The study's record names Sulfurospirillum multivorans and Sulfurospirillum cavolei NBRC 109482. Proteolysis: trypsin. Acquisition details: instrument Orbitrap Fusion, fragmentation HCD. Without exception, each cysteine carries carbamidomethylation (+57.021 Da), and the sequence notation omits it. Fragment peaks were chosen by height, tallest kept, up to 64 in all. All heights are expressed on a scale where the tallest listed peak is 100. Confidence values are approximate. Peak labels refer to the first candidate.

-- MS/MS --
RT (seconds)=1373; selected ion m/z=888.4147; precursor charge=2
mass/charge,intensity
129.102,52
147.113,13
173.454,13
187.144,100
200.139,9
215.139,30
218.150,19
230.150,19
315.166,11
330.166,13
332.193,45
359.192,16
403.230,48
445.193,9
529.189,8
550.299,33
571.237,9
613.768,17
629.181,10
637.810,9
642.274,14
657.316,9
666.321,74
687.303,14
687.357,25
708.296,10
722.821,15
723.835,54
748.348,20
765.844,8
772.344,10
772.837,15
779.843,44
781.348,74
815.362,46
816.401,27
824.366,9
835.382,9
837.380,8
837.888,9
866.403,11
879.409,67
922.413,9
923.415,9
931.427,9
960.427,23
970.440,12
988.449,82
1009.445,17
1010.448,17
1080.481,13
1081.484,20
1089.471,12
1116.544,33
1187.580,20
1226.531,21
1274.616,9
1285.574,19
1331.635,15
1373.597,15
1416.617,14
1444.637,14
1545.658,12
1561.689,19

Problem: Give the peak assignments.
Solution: y1-H2O (129.102) | y1 (147.113) | a2 (187.144) | y2-H2O (200.139) | b2 (215.139) | y2 (218.150) | y3-NH3 (315.166) | b3 (330.166) | y3 (332.193) | y4 (403.230) | b4 (445.193) | y5 (550.299) | b6-H2O (571.237) | b12^2+ (613.768) | y12^2+ (637.810) | b7-H2O (642.274) | y13-H2O^2+ (657.316) | y13^2+ (666.321) | b13^2+ (687.303) | y6 (687.357) | b14^2+ (722.821) | y14^2+ (723.835) | y15-H2O^2+ (772.344) | y15-NH3^2+ (772.837) | b15^2+ (779.843) | y15^2+ (781.348) | b16^2+ (815.362) | y7 (816.401) | y16^2+ (837.888) | prec-H2O^2+ (879.409) | y8 (931.427) | b10 (960.427) | y9-H2O (970.440) | y9 (988.449) | b11 (1089.471) | y10 (1116.544) | y11 (1187.580) | b12 (1226.531) | y12 (1274.616) | y13 (1331.635) | b13 (1373.597) | b14 (1444.637) | y15 (1561.689)

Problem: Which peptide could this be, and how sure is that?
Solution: TIDDGSAKGDEHFANAK
Estimated probability: 99%